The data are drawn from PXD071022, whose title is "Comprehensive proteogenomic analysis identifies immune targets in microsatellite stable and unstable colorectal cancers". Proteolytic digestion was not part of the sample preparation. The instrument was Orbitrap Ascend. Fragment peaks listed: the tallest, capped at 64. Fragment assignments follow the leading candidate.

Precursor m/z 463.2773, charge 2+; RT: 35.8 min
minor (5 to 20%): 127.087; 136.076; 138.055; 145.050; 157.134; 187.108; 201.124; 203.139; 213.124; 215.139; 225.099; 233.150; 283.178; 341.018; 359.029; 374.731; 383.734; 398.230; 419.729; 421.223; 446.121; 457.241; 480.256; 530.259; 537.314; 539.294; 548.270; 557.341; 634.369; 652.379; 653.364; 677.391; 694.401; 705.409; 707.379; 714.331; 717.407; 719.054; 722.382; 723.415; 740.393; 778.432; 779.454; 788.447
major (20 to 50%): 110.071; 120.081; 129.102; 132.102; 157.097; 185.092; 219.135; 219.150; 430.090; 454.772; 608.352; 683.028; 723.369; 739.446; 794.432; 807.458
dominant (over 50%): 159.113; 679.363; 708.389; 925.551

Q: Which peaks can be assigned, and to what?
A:
110.07: imm(H)
132.10: y1
159.11: a2
187.11: b2
203.14: y2
283.18: b5^2+
480.26: y5-H2O
634.37: b6-H2O
652.38: b6
705.41: b7-H2O
723.42: b7
739.45: y7
925.55: parent

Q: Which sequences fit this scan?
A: SVKIHSAAL (prob. 99%)